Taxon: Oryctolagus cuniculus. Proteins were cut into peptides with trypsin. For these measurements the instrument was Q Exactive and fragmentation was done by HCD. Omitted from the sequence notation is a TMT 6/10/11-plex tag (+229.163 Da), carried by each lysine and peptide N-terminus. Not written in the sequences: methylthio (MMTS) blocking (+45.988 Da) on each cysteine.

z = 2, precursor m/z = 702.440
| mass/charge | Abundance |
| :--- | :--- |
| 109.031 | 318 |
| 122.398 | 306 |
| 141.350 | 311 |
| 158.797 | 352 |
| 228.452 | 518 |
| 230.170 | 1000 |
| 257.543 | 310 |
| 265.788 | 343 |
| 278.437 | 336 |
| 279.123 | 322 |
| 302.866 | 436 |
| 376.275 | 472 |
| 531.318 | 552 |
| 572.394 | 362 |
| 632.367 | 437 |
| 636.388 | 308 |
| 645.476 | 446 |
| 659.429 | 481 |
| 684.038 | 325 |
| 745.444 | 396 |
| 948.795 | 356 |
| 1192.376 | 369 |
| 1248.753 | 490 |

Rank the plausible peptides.
MGITLSPVK (near certain, 99%)

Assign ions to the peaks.
230.170: cleaved tag | 376.275: y1 | 531.318: b3 | 572.394: y3 | 632.367: b4 | 659.429: y4 | 745.444: b5

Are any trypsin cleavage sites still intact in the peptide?
None present.